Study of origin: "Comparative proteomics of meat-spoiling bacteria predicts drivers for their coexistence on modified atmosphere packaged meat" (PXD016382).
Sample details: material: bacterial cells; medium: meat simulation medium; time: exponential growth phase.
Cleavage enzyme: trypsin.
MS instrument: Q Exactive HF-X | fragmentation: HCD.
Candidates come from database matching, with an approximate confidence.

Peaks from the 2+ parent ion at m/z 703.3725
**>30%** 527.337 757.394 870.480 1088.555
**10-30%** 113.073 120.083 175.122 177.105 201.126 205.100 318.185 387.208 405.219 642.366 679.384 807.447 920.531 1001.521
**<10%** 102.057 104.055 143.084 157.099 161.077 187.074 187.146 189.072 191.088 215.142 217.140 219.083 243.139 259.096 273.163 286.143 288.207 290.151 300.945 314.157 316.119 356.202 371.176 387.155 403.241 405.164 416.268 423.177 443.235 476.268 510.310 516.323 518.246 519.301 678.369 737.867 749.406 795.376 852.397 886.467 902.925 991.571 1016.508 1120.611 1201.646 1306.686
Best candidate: GFISMLDDPAAIR - almost certain
Modified residues: none; Mass error: +16.6 ppm; Order not shown by the fragments: G1-F2, P9-A11
Peak labels:
ion	m/z
y5	527.34
y10	1088.56
y8	870.48
y7	757.39
b2	205.10
a2	177.11
y9	1001.52
y1	175.12
y6	642.37
imm. F	120.08
internal-IS	201.13
b3	318.19
b4-18	387.21
b4	405.22
internal-SM	219.08
imm. M	104.06
b5-18	518.25
y2	288.21
y11	1201.65
internal-SM-28	191.09
internal-AA	143.08
y5-17	510.31
Further peaks fit a co-eluting peptide: VGEEALQYLLDR, charge 2, m/z 703.38; its peaks: b2 157.10, b3 286.14, y2 290.15, y4 516.32, y5 679.38, y6 807.45, y7 920.53, y8 991.57, y9 1120.61, y11 1306.69